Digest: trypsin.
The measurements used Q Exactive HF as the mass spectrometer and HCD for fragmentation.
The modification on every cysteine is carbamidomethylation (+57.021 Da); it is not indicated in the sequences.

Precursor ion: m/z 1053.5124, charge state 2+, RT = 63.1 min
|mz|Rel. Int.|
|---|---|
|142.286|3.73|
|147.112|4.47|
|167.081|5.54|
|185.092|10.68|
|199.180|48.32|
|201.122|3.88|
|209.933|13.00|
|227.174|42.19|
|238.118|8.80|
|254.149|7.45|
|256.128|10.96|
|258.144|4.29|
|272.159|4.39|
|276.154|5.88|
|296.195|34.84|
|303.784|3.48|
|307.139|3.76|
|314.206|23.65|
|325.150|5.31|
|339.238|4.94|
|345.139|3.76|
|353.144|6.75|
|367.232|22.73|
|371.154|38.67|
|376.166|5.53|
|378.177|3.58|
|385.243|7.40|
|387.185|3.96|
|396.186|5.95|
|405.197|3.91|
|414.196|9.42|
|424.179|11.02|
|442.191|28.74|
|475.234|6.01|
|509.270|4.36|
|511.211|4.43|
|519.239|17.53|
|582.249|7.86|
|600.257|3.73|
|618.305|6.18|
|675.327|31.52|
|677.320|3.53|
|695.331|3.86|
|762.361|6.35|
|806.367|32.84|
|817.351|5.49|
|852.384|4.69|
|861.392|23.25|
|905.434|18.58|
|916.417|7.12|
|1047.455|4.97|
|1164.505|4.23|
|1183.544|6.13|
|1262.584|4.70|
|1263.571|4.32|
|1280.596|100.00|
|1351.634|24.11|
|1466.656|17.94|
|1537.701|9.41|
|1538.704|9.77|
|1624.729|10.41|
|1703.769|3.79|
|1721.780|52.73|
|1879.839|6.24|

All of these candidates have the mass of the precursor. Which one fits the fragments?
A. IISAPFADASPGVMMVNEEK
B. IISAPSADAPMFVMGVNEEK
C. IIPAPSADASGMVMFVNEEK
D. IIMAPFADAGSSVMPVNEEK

Answer: B

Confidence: almost certain, 99%
Fragment matches: 1280.596 y11; 1721.780 y16; 199.180 a2; 227.174 b2; 371.154 internal-PSAD; 296.195 b3-H2O; 806.367 y7; 675.327 y6; 442.191 internal-PSADA; 1351.634 y12; 314.206 b3; 861.392 y16 2+; 367.232 b4-H2O; 905.434 y8; 1466.656 y13; 519.239 y4; 256.128 internal-SAP; 185.092 internal-PS; 1624.729 y15; 1538.704 y14 iso1; 1537.701 y14; 238.118 internal-SAP-H2O; 254.149 internal-ISA-H2O; 385.243 b4; 1879.839 y18; 618.305 y5; 1183.544 y10; 475.234 internal-PMFV; 276.154 y2; 167.081 internal-PS-H2O; 376.166 internal-PMF; 1262.584 y11-H2O; 852.384 y16-H2O 2+; 147.112 y1; 272.159 internal-ISA; 1263.571 y11-NH3; 258.144 y2-H2O; 387.185 y3-H2O; 405.197 y3; 201.122 internal-IS; 1703.769 y16-H2O; 345.139 internal-SADA